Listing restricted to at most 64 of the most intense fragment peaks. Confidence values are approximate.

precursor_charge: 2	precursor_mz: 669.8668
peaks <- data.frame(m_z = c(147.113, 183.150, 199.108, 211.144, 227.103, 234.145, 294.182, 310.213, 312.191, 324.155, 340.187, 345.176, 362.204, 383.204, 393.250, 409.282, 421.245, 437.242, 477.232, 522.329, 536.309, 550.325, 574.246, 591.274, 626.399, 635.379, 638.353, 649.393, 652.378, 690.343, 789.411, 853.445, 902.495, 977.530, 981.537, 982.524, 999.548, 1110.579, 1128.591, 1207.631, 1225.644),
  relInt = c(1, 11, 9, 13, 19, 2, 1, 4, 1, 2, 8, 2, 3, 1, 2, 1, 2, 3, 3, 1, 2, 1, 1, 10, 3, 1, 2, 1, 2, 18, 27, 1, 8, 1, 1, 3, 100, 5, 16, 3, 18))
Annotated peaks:
ion	m/z
y9	999.548
y7	789.411
internal PE	227.103
y6	690.343
y11	1225.644
y10	1128.591
b2	211.144
a2	183.150
y5	591.274
internal PE-CO	199.108
b3	340.187
y8	902.495
y10-H2O	1110.579
internal PIV	310.213
b4	437.242
y9-NH3	982.524
y11-H2O	1207.631
y4	477.232
y3	362.204
internal PIVVND	638.353
internal PEPIV	536.309
y2	234.145
y3-NH3	345.176
internal PEP	324.155
y9-H2O	981.537
b9	977.530
internal PEPIVV	635.379
a5	522.329
y5-NH3	574.246
b6	649.393
y1	147.113
internal PIVV	409.282
b5	550.325
a3	312.191
Ranking:
1. IPEPIVVNDQSK [99%]
Formula: C59H99N15O20; Monoisotopic mass: 1337.7191 Da; Error: -0.0 ppm; Matched intensity: 96%; Cleavages seen: 11 of 11; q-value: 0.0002; Protein's organism: Trichoplusia ni; Observed mass: 1337.719 Da; Residues the ladder does not order: none

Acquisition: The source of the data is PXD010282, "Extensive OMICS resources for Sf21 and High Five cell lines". The study's record names Spodoptera frugiperda and Trichoplusia ni. The sample: strain: High Five; material: cells; extract: tryptic peptides, high pH reversed-phase prefractionated; method: MaxQuant Andromeda peak list, HCD FTMS. enzyme=trypsin. Charge deconvolution was applied to those fragments whose charge was readable.